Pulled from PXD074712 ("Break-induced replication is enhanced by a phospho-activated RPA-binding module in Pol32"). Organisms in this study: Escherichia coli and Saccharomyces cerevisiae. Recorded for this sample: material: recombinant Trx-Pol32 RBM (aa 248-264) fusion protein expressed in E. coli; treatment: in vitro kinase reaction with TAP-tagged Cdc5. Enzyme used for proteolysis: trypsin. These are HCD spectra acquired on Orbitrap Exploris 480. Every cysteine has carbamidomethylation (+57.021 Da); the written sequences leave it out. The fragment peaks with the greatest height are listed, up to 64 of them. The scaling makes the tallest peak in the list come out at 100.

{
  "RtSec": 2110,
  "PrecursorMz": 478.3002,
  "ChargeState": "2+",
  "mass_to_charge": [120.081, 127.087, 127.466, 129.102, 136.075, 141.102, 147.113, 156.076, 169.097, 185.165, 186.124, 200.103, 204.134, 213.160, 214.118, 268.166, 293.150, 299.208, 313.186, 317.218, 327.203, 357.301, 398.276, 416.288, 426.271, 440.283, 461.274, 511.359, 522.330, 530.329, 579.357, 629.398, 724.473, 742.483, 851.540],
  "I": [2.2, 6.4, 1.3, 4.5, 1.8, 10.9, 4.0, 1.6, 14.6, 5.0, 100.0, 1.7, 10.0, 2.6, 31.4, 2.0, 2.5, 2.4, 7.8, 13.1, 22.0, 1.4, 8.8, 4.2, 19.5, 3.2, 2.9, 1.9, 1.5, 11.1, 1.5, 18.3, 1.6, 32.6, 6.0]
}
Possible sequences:
1. NVLVNVLGK [99%]
Modifications: none; Theoretical neutral mass: 954.5862 Da; Error: -0.4 ppm; Cleavages seen: 7 of 8; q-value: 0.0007; Protein match: 2-oxoglutarate dehydrogenase E1 component (sucA, P0AFG5); Protein positions: 265-273; Neutral mass: 954.586 Da
Fragment ions: 147.113 (y1); 204.134 (y2); 317.218 (y3); 416.288 (y4); 530.329 (y5); 629.398 (y6); 742.483 (y7); 214.118 (b2); 327.203 (b3); 426.271 (b4); 129.102 (y1-H2O); 398.276 (y4-H2O); 186.124 (a2); 299.208 (a3); 185.165 (int(VL-CO)); 213.160 (int(VL)); 313.186 (int(VNV))